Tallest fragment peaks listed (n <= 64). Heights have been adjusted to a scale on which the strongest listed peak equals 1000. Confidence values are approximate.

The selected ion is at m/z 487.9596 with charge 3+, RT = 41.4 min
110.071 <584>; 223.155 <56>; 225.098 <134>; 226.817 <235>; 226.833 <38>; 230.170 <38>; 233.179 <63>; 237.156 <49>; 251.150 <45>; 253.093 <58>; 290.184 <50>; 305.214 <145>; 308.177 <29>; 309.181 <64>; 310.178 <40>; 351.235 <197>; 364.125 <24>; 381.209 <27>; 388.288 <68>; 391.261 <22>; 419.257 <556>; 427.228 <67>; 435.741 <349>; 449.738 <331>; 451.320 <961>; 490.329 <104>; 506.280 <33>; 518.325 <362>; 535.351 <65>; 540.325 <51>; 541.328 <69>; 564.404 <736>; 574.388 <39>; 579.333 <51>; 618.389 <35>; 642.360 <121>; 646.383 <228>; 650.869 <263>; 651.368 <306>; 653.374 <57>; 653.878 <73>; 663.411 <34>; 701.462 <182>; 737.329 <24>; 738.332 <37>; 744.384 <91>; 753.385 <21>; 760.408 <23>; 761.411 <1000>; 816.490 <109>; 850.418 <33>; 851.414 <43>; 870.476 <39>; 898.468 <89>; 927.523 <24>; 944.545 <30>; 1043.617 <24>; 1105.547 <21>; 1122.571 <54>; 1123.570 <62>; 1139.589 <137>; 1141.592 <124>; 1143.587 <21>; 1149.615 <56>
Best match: (tmtpro)-NVQDHLK(tmtpro) (99%)
Modifications: a TMTpro tag on the N-terminus and a TMTpro tag on K7
Elemental formula: C52[13C]14H110N14[15N]4O18
Monoisotopic mass: 1460.8597 Da
Precursor error: -1.8 ppm
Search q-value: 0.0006
Neutral mass: 1460.857 Da
Specificity: one end was not made by the enzyme
Stretches of unproven order: none
Assignments:
110.071	imm H
223.155	internal HL-CO
225.098	internal DH-CO
251.150	internal HL
253.093	internal DH
305.214	tag ion
351.235	y3++
391.261	a1
419.257	b1
449.738	b5++
451.320	y1
490.329	a2
506.280	b6++
518.325	b2
564.404	y2
618.389	a3
646.383	b3
701.462	y3
744.384	b4-NH3
761.411	b4
816.490	y4
870.476	a5
898.468	b5
927.523	y5-NH3
944.545	y5
1043.617	y6

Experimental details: Enzymatic digestion was performed using trypsin. Measurements were performed with Orbitrap Fusion Lumos as the instrument.